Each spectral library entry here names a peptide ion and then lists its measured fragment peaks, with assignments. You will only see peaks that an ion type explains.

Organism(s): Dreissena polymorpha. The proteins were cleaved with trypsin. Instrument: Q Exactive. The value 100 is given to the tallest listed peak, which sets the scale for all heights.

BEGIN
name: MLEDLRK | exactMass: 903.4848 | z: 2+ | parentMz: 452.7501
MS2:
84.045[6][E-H2O immonium] 84.081[27][K-NH3 immonium] 86.097[100][L/I immonium] 102.055[4][E immonium] 104.053[31][M immonium]
112.087[4][R-NH3 immonium] 129.102[37][y1-H2O] 130.086[6][y1-NH3] 147.113[10][y1] 217.137[38][a2]
245.131[4][b2] 303.217[3][y2] 387.233[6][y6++] 416.298[21][y3] 531.328[6][y4]
660.368[17][y5] 773.448[8][y6]
END
Estimated probability: 0.99

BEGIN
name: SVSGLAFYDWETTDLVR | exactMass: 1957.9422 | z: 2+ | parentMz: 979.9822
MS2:
136.076[15][Y immonium] 159.113[33][a2] 175.119[29][y1] 187.108[23][b2] 242.150[8][internal GLA]
258.144[33][internal SGL] 313.150[30][b4-H2O] 329.181[14][internal SGLA] 331.162[14][b4] 387.271[31][y3]
426.234[30][b5-H2O] 497.275[20][b6-H2O] 603.342[9][y5] 704.396[29][y6] 833.440[29][y7]
936.461[12][y16++] 1019.517[77][y8] 1134.542[66][y9] 1297.607[100][y10] 1444.676[95][y11]
1515.713[84][y12] 1685.812[8][y14] 1772.845[10][y15]
END
Estimated probability: 0.99